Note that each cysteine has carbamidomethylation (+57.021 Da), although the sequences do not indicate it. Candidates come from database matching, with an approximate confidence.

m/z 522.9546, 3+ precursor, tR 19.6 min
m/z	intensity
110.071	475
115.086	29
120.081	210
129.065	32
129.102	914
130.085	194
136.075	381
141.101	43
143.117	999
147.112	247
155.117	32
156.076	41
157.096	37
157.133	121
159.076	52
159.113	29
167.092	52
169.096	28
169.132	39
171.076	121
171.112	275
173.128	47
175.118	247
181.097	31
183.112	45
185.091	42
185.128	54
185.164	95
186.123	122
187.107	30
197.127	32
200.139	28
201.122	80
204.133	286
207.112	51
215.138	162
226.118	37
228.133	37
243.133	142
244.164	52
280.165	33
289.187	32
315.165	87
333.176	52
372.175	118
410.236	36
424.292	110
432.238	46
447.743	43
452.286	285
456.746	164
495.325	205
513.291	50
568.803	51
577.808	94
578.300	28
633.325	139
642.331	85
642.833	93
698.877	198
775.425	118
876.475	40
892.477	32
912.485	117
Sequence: AVLEEIHSQKVEGK
Estimated probability: 99%
Modifications: none | Elemental formula: C68H115N19O23 | Calculated mass: 1565.8413 Da | Precursor mass error: +0.4 ppm | Intensity explained: 65% | Cleavages seen: 10 of 13 | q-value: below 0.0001 | From protein: Uncharacterized protein (PTTT1_LOCUS55746, A0A8J9X816) | Position in protein: 127-140 | Organism: Phaeodactylum tricornutum | Precursor neutral mass: 1565.842 Da | Order not fixed by the main ion series: A1-V2, S8-K10
Peaks accounted for: 110.071 immonium H, 129.102 y1-18, 130.085 y1-17, 143.117 a2, 147.112 y1, 167.092 y3^2, 171.112 b2, 186.123 y2-18, 187.107 y2-17, 204.133 y2, 215.138 int(LE-28), 243.133 int(LE), 315.165 y3-18, 333.176 y3, 372.175 int(LEE), 432.238 y4, 447.743 y8-18^2, 456.746 y8^2, 513.291 y9^2, 568.803 y10-18^2, 577.808 y10^2, 633.325 y11-18^2, 642.331 y11^2, 642.833 y11^2+i, 698.877 y12^2, 775.425 y7, 912.485 y8

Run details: The sample analysed here came from Phaeodactylum tricornutum. Experimental condition: material: cells. The protease used was trypsin. Analysis was carried out on Q Exactive Plus.